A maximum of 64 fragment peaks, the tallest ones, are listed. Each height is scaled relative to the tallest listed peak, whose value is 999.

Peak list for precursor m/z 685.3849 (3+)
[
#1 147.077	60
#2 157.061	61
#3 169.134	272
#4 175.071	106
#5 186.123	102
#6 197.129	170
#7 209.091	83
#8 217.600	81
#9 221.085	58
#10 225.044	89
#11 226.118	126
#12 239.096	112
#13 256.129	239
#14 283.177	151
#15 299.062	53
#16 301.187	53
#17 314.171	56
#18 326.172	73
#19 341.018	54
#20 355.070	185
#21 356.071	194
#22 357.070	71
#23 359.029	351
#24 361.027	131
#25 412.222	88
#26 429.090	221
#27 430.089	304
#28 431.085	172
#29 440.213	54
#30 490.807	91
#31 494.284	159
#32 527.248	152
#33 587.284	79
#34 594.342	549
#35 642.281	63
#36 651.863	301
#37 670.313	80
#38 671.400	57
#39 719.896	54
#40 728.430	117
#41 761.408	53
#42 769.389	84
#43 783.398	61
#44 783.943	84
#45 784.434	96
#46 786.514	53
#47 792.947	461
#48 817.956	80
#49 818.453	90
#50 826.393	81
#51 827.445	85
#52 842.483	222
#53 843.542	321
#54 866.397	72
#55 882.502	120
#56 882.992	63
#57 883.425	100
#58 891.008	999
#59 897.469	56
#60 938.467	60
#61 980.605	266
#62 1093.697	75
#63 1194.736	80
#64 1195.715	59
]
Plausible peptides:
1. SSVPVENFTIHGGLSRILK 99%
Elemental formula: C92H152N26O27; Calculated mass: 2053.1320 Da; Cleavages seen: 11 of 18; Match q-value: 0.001; Protein match: 2-oxoglutarate dehydrogenase complex component E1 (Ogdh, Q60597); Species: Mus musculus; Observed mass: 2053.133 Da; Termini: one end was not made by the enzyme; Residues whose order the peaks leave open: G13-K19
Ions assigned: 891.008 [y16²⁺], 594.342 [y16³⁺], 792.947 [y14²⁺], 843.542 [y8], 980.605 [y9], 256.129 [b3-H2O], 842.483 [y15²⁺], 882.502 [y16-NH3²⁺], 728.430 [y13²⁺], 175.071 [b2], 784.434 [y14-NH3²⁺], 490.807 [y9²⁺], 783.943 [y14-H2O²⁺], 1194.736 [y11], 587.284 [internal PVENF], 1093.697 [y10], 326.172 [internal PVE], 157.061 [b2-H2O], 147.077 [a2], 671.400 [y12²⁺], 440.213 [internal PVEN], 786.514 [y7]

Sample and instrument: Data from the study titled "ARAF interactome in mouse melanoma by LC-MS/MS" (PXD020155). The sample is from Mus musculus. The sample: strain: NRAS-mutated mouse melanoma cells; material: cultured melanoma cells; medium: HAM F-12 with 10% fetal bovine serum; extract: anti-ARAF immunoprecipitation, on-bead tryptic digest. enzyme=trypsin. MS instrument: Q Exactive HF-X | fragmentation: HCD.